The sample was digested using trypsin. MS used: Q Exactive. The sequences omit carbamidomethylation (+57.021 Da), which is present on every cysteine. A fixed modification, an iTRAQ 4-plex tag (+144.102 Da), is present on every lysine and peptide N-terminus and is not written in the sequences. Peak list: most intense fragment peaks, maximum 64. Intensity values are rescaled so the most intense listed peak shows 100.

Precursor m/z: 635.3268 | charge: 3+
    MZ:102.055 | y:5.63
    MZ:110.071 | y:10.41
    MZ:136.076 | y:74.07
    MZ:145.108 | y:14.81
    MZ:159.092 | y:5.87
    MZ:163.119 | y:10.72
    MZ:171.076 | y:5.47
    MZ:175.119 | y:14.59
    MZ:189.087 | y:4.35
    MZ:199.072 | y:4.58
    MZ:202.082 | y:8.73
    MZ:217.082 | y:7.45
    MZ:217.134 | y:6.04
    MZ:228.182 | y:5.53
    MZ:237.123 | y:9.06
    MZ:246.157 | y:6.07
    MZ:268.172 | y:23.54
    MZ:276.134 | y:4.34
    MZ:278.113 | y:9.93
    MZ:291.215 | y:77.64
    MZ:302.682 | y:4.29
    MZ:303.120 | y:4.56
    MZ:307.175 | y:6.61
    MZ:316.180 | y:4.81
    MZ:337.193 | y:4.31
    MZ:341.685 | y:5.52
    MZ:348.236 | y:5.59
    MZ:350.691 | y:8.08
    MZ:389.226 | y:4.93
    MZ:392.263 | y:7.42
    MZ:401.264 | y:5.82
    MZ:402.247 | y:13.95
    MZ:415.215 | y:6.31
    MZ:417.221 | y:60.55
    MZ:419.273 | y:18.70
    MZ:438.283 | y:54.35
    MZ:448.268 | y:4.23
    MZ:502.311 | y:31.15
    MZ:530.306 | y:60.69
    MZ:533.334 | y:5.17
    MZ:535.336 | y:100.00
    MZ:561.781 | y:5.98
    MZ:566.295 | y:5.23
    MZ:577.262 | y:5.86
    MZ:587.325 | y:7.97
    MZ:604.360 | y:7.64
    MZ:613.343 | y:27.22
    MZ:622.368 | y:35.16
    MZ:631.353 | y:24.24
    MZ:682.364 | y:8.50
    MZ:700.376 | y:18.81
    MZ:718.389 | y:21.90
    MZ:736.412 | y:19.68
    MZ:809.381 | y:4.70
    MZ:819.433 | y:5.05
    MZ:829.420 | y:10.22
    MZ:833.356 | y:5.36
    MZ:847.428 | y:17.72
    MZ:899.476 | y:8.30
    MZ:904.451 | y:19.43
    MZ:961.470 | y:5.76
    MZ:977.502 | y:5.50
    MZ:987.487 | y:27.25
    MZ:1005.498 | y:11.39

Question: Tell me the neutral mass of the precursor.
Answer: First m/z − 1.00728, then × 3: 1902.959 Da.

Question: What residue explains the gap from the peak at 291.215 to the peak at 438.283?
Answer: The observed gap, 147.068, agrees with the residue mass of phenylalanine (F), 147.068.

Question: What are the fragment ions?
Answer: 102.055 (imm E), 136.076 (imm Y), 145.108 (intact tag), 171.076 (internal TS-H2O), 189.087 (internal TS), 199.072 (internal SE-H2O), 202.082 (internal NS), 217.082 (internal SE), 246.157 (b1), 268.172 (y3²⁺), 278.113 (internal YN), 291.215 (y1), 302.682 (y4-H2O²⁺), 389.226 (a3), 417.221 (b3), 438.283 (y2), 502.311 (a4), 530.306 (b4), 535.336 (y3), 604.360 (y4-H2O), 613.343 (b5-H2O), 622.368 (y4), 631.353 (b5), 700.376 (b6-H2O), 718.389 (b6), 736.412 (y5), 819.433 (a7), 829.420 (b7-H2O), 847.428 (b7), 899.476 (y6), 904.451 (b8), 977.502 (a9), 987.487 (b9-H2O), 1005.498 (b9)

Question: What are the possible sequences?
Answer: TGNITSEGTYNSPFK
Reliability: 0.99

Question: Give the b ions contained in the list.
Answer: b1, b3, b4, b5, b6, b7, b8 and b9.

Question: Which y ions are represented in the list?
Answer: y1, y2, y3, y4, y5 and y6.